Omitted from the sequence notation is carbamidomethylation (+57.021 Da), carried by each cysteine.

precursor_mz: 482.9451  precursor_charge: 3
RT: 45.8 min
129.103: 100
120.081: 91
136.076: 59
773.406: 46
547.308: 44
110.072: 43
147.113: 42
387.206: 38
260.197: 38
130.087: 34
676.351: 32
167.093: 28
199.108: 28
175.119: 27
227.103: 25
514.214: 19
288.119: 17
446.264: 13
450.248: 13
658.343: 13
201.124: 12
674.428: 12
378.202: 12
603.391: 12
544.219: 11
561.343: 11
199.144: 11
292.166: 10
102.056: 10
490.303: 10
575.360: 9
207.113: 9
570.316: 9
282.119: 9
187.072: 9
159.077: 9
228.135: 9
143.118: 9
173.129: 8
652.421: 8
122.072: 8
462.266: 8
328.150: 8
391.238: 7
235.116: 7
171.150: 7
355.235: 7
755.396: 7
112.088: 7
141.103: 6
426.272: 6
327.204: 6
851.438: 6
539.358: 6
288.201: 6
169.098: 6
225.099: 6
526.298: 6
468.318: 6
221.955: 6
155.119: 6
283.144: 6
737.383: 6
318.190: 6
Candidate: YKVVLAPETGELK
Estimated probability: 99%
Modifications: none
Chemical formula: C67H111N15O20
Theoretical neutral mass: 1445.8130 Da
Bond coverage: 10 of 12
Species: Homo sapiens
Observed mass: 1445.813 Da
Residues the ladder does not order: Y1-K2, G10-E11
Fragment assignments: [(147.11, "y1"), (260.20, "y2"), (446.26, "y4"), (547.31, "y5"), (676.35, "y6"), (773.41, "y7"), (387.21, "y7 2+"), (292.17, "b2"), (391.24, "b3"), (490.30, "b4"), (603.39, "b5"), (674.43, "b6"), (129.10, "y1-H2O"), (130.09, "y1-NH3"), (658.34, "y6-H2O"), (755.40, "y7-H2O"), (378.20, "y7-H2O 2+"), (288.12, "internal ETG"), (328.15, "internal PET"), (514.21, "internal PETGE"), (102.06, "imm. E"), (136.08, "imm. Y")]

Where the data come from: Sample origin: Homo sapiens. Recorded for this sample: material: liver tissue; method: LC-MS/MS, Q Exactive HF. Proteins were cut into peptides with trypsin. Fragmentation was carried out by HCD.